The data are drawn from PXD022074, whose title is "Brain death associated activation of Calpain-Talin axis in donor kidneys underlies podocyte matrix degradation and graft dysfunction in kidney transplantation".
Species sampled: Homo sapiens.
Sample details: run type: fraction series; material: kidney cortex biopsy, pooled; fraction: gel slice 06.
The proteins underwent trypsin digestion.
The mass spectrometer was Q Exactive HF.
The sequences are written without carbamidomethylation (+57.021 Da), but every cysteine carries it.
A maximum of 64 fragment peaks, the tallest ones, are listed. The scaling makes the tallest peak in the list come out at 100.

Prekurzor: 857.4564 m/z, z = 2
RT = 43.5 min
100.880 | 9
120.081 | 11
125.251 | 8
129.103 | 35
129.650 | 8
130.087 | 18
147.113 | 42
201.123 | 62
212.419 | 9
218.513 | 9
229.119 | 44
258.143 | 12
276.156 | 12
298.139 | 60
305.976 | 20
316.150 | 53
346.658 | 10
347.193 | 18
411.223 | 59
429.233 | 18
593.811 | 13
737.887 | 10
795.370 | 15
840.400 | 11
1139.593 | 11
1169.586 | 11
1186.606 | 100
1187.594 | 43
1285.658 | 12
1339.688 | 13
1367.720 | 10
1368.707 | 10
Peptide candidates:
  DISLVPTRQEVEAEK | 99%
PTMs: none | Monoisotopic mass: 1712.8945 Da | Explained intensity: 76% | Backbone bonds with an ion: 8 of 14 | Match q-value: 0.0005 | Source protein: Pleckstrin homology domain-containing family A member 6 (PLEKHA6, Q9Y2H5) | Location: 747-761 | Protein's organism: Homo sapiens
Peak labels: y1 at 147.113, y2 at 276.156, y3 at 347.193, y10 at 1186.606, y10^2 at 593.811, y11 at 1285.658, b2 at 229.119, b3 at 316.150, b4 at 429.233, b10 at 1139.593, b12 at 1367.720, y1-H2O at 129.103, y1-NH3 at 130.087, y2-H2O at 258.143, y10-NH3 at 1169.586, b3-H2O at 298.139, b4-H2O at 411.223, a2 at 201.123